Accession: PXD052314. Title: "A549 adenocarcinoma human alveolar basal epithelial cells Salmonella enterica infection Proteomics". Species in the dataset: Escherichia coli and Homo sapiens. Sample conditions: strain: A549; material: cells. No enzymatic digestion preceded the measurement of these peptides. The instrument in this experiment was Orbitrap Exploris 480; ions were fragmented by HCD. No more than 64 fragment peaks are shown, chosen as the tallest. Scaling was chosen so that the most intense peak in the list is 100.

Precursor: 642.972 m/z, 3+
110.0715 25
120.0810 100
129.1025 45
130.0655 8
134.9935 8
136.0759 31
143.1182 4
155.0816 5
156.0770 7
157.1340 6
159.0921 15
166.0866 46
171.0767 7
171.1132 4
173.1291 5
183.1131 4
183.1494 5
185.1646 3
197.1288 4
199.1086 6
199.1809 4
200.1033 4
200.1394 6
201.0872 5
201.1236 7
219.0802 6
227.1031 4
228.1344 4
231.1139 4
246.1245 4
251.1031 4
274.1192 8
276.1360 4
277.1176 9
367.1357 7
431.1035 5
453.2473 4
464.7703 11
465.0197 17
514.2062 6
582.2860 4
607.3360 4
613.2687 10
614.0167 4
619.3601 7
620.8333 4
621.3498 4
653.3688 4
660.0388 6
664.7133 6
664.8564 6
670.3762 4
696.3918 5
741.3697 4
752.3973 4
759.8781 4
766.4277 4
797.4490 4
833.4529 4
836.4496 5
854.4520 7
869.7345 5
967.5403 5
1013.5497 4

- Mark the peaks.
  immonium H 110.0715; immonium F 120.0810; immonium Y 136.0759; immonium W 159.0921; y1 166.0866; internal IS-CO 173.1291; internal IS-H2O 183.1131; internal IS 201.1236; internal SW-CO 246.1245; internal SW 274.1192; y2-H2O 277.1176; b3 367.1357; b4 514.2062; b5 613.2687; b10(2+) 620.8333; b6 741.3697; b12(2+) 759.8781; b7-H2O 836.4496; b7 854.4520; b8 967.5403

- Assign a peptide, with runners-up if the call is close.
  NDHFVKLISWYDNEF (confidence 0.99)

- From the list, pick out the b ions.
  b3, b4, b5, b6, b7, b8, b10 and b12.

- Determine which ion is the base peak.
  The ion immonium F accounts for m/z 120.0810: the immonium ion of phenylalanine.

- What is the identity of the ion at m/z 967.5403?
  It is b8 at m/z 967.5403: the first 8 residues (NDHFVKLI), charge 1+.

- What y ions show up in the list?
  y1.